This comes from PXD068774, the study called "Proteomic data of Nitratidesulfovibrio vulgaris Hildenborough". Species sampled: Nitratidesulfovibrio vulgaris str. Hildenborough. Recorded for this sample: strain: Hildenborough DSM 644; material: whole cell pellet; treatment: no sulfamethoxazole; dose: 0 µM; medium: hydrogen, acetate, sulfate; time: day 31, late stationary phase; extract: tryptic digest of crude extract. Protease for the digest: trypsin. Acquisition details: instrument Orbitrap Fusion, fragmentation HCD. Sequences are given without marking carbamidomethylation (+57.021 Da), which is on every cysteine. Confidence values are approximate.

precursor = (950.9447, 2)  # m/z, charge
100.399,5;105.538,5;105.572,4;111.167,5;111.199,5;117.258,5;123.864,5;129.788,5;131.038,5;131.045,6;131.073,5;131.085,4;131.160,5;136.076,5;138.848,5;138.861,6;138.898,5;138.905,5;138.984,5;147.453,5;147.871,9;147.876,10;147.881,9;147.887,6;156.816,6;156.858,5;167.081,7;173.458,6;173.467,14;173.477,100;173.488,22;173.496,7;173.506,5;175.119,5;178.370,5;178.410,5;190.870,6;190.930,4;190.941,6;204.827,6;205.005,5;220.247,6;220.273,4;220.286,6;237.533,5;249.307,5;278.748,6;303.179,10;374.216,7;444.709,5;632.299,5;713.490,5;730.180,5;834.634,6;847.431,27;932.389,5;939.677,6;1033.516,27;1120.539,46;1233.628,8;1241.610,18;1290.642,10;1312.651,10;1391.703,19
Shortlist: {"YGTGMTGLSWSGESLAAGR": "near certain, 99%"}
Elemental formula: C81H125N23O28S; Calculated monoisotopic mass: 1899.8785 Da; Error: -1.9 ppm; Matched intensity: 28%; Organism: Nitratidesulfovibrio vulgaris; Neutral mass: 1899.875 Da; Order taken from the database: Y1-M5, S11-L15, A17-G18
Peak identities: y1 at 175.12, y3 at 303.18, y4 at 374.22, y9 at 847.43, y10 at 1033.52, y11 at 1120.54, y12 at 1233.63, y13 at 1290.64, y14 at 1391.70, imm(Y) at 136.08